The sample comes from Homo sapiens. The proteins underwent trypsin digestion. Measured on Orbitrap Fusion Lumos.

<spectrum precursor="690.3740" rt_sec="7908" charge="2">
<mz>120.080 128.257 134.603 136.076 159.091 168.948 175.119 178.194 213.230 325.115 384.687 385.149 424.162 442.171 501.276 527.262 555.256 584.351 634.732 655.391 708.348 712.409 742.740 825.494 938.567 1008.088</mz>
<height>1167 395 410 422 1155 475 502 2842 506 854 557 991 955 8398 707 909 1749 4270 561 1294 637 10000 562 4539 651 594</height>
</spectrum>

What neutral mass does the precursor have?
1378.733 Da; that is (m/z − 1.00728) times 2.

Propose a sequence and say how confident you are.
[-17.0265]-QSWGLLGAPIQAR (99%)

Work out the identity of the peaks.
159.091 imm. W; 175.119 y_1; 385.149 b_3; 424.162 b_4-H2O; 442.171 b_4; 527.262 a_5; 555.256 b_5; 584.351 y_5; 655.391 y_6; 712.409 y_7; 825.494 y_8